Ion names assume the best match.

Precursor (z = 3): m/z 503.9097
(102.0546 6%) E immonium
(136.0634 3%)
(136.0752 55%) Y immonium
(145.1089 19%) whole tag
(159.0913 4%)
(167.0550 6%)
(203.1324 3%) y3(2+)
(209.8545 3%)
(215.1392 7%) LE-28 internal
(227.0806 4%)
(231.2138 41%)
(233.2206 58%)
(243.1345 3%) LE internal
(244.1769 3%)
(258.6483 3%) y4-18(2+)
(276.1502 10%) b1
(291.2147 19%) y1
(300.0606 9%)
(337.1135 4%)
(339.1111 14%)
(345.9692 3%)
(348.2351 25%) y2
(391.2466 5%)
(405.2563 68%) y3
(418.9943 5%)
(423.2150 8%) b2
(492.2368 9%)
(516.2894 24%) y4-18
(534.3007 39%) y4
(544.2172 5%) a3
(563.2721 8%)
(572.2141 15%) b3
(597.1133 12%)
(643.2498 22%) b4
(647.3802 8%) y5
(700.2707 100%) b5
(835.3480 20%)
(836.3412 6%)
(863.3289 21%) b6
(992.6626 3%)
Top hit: [iTRAQ4plex]-MFC[Methylthio]AGYLEGGK[iTRAQ4plex]
Match probability: 0.99
Could also be: none
Mods: an iTRAQ 4-plex tag on the N-terminus, methylthio (MMTS) blocking on C3 and an iTRAQ 4-plex tag on K11 | Molecular formula: C61[13C]6H104N14[15N]2O17S3 | Share of listed intensity explained: 68% | Cleavages seen: 10 of 10 | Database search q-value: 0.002 | Source protein: Serine protease 1 (PRSS1, P00760) | Taxon: Bos taurus | Order not fixed by the main ion series: none

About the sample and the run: The study covers Triticum aestivum and Triticum turgidum subsp. durum. The sample: material: wholemeal flour (grain); extract: total extractable protein (50% 1-propanol, Tris-HCl, DTT), tryptic peptides; itraq mix: control cultivar (114, 116) and ATI-silenced line (115, 117). Digestion of the proteins employed trypsin. The instrument used was Q Exactive HF.